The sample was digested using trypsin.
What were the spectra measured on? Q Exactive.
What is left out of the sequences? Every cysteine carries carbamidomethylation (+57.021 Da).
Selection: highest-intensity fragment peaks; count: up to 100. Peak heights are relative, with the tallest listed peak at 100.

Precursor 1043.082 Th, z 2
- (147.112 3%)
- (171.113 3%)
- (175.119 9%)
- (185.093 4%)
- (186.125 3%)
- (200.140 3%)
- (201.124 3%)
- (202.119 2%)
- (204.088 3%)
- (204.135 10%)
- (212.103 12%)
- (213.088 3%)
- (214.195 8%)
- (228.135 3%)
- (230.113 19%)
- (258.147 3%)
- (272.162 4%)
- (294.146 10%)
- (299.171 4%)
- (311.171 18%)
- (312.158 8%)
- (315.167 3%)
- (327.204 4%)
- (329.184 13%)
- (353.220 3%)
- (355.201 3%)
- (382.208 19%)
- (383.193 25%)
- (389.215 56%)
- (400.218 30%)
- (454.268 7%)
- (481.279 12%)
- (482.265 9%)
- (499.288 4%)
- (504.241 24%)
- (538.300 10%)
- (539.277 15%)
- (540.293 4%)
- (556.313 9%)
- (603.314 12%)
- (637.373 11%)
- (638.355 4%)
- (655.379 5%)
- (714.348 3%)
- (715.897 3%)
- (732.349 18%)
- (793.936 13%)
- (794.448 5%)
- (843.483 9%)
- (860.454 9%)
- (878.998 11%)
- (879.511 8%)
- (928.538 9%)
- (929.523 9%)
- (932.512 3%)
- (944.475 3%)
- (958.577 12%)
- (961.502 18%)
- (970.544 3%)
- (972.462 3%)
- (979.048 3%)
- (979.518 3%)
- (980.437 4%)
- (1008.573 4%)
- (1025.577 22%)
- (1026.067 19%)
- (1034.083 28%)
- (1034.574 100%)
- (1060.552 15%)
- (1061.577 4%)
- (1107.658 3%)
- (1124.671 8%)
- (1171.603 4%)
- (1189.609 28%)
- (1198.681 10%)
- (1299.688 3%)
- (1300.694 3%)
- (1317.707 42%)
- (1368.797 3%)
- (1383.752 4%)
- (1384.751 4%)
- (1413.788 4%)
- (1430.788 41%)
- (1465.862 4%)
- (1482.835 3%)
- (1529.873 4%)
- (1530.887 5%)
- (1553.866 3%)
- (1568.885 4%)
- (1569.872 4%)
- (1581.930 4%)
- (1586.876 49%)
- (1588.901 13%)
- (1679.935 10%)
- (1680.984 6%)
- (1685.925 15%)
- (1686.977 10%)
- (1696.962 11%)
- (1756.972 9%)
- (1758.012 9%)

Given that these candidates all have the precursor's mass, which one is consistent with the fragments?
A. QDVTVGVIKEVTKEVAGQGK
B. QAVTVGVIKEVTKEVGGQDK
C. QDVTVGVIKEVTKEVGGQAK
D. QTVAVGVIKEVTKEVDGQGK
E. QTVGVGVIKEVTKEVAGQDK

Answer: D, QTVAVGVIKEVTKEVDGQGK. Ion types: b and y; matched: 5 for A, 25 for B, 2 for C, 32 for D and 7 for E.

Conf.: 99%
Peak identities: 147.112 -> y1 | 171.113 -> internal VA | 186.125 -> y2-H2O | 201.124 -> internal TV | 202.119 -> a2 | 204.135 -> y2 | 212.103 -> b2-H2O | 213.088 -> b2-NH3 | 228.135 -> internal AVG | 230.113 -> b2 | 258.147 -> internal KE | 272.162 -> internal TVA | 311.171 -> b3-H2O | 312.158 -> b3-NH3 | 315.167 -> y3-NH3 | 327.204 -> internal VAVG | 329.184 -> b3 | 382.208 -> b4-H2O | 383.193 -> b4-NH3 | 389.215 -> y4 | 400.218 -> b4 | 481.279 -> b5-H2O | 482.265 -> b5-NH3 | 499.288 -> b5 | 504.241 -> y5 | 538.300 -> b6-H2O | 539.277 -> b6-NH3 | 556.313 -> b6 | 603.314 -> y6 | 637.373 -> b7-H2O | 638.355 -> b7-NH3 | 655.379 -> b7 | 714.348 -> y7-H2O | 715.897 -> y13++ | 732.349 -> y7 | 793.936 -> y15++ | 843.483 -> y16++ | 860.454 -> y8 | 878.998 -> y17++ | 928.538 -> y18++ | 932.512 -> b18-H2O++ | 944.475 -> y9-NH3 | 961.502 -> y9 | 970.544 -> y19-NH3++ | 979.048 -> y19++ | 1008.573 -> b10-NH3 | 1034.083 -> parent-H2O++ | 1034.574 -> parent-NH3++ | 1060.552 -> y10 | 1107.658 -> b11-NH3 | 1124.671 -> b11 | 1171.603 -> y11-H2O | 1189.609 -> y11 | 1299.688 -> y12-H2O | 1300.694 -> y12-NH3 | 1317.707 -> y12 | 1430.788 -> y13 | 1482.835 -> b14 | 1529.873 -> y14 | 1530.887 -> y14 iso1 | 1568.885 -> y15-H2O | 1569.872 -> y15-NH3 | 1581.930 -> b15 | 1586.876 -> y15 | 1679.935 -> b16-NH3 | 1685.925 -> y16 | 1696.962 -> b16 | 1756.972 -> y17